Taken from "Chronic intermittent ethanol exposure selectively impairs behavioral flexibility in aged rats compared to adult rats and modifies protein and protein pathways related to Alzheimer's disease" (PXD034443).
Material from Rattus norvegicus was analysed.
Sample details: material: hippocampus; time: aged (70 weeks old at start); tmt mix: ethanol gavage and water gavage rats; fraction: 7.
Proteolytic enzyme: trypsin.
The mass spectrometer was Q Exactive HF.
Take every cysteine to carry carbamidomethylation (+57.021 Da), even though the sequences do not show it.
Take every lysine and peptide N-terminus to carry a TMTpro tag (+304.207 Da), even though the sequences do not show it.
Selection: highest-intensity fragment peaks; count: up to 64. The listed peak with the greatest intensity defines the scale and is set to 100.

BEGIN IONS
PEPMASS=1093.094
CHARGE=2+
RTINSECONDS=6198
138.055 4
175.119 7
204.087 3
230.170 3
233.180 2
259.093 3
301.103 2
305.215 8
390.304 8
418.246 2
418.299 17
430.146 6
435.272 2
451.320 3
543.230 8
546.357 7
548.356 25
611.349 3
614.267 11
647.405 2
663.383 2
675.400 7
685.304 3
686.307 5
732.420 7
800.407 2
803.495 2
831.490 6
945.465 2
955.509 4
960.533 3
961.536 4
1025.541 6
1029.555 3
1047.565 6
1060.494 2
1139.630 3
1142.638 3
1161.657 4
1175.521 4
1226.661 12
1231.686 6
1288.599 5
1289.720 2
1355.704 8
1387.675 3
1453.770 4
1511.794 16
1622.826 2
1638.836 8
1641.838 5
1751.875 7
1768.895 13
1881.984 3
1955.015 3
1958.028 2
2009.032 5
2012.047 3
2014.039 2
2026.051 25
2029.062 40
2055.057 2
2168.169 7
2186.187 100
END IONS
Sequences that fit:
- IQEGVESLAGYADIFLR (0.99)
Modified residues: only the fixed ones
Chemical formula: C93[13C]7H158N22[15N]2O30
Cleavages seen: 13 of 16
Protein: Propionyl-CoA carboxylase beta chain, mitochondrial (Pccb, P07633)
Residues: 168-184
Species: Rattus norvegicus
Order not shown by the fragments: G10-A12, F15-L16
Assigned peaks:
175.119: y1
435.272: y3
548.356: y4
663.383: y5
1025.541: y9
1453.770: y13
418.299: b1
546.357: b2
675.400: b3
732.420: b4
831.490: b5
960.533: b6
1047.565: b7
1231.686: b9
418.246: y3-NH3
1029.555: b7-H2O
1142.638: b8-H2O
390.304: a1
647.405: a3
803.495: a5
305.215: intact tag